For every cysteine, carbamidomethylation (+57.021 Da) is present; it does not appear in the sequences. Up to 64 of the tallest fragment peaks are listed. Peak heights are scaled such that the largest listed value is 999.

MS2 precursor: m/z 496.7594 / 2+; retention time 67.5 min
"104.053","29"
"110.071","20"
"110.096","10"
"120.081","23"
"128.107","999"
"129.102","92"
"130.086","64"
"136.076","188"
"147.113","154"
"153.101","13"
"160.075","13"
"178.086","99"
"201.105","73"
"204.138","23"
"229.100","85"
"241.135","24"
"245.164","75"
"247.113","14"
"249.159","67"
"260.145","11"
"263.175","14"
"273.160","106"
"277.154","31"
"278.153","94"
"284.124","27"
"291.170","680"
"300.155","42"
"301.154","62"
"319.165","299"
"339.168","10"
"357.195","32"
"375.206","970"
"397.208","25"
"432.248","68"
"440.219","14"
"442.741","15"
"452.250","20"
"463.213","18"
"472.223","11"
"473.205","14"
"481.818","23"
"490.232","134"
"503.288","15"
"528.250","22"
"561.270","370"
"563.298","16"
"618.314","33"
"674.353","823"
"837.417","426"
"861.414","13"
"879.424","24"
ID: [Acetyl]-LYLADPMK
Estimated probability: 0.99
Modifications: acetylation on the N-terminus; Elemental formula: C46H73N9O13S; Theoretical neutral mass: 991.5049 Da; Mass error: -0.6 ppm; Intensity explained: 91%; Cleavages seen: 7 of 7; Neutral mass: 991.504 Da
Annotated peaks:
104.05 Imm-M
128.11 a(1)
129.10 y(1)-H2O
130.09 y(1)-NH3
136.08 Imm-Y
147.11 y(1)
201.11 internal PM-CO
229.10 internal PM
249.16 internal YL-CO
277.15 internal YL
278.15 y(2)
284.12 internal ADP
291.17 a(2)
300.16 internal LAD
301.15 b(2)-H2O
319.17 b(2)
357.20 y(3)-H2O
375.21 y(3)
397.21 internal LADP
432.25 b(3)
472.22 y(4)-H2O
473.21 y(4)-NH3
490.23 y(4)
503.29 b(4)
561.27 y(5)
618.31 b(5)
674.35 y(6)
837.42 y(7)

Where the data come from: organism=Homo sapiens. The enzyme used for digestion was trypsin. Fragmentation: HCD.